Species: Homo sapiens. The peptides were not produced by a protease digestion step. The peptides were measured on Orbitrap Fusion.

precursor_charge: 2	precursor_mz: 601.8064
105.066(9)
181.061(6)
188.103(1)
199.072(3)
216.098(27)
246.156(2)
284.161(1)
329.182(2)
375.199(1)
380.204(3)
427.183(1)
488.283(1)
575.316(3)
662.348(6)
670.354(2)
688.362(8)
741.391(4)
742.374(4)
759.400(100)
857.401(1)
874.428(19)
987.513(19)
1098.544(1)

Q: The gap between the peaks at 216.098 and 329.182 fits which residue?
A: They sit 113.084 apart, and that matches leucine or isoleucine (L/I) (residue mass 113.084).

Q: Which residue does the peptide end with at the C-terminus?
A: It is alanine (A).

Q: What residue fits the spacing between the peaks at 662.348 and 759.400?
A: Between the peaks lies a gap of 97.052, matching proline (P), for which the residue mass is 97.053.

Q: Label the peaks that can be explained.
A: y7 759.400, b2 216.098, y8 874.428, y9 987.513, y6 662.348, y7-NH3 742.374, y7-H2O 741.391, y7^2 380.204, y5 575.316, b2-NH3 199.072, y2 246.156, internal PSSIER 670.354, b3 329.182, b4-NH3 427.183, y4 488.283, a2 188.103, y10-NH3 1098.544, y3 375.199, y8-NH3 857.401

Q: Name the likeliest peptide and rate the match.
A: SQIDPSSIERA (0.99)

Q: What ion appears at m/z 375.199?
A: The m/z 375.199 peak is y3, meaning the last 3 residues (ERA), charge 1+.

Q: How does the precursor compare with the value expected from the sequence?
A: Referenced to the computed m/z of 601.8042, the error is +3.6 ppm.

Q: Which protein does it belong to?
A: Histone acetyltransferase p300 (EP300, Q09472), residues 457 to 467.

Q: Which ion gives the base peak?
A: m/z: 759.400 | Ion: y7 | Description: the last 7 residues (PSSIERA), charge 1+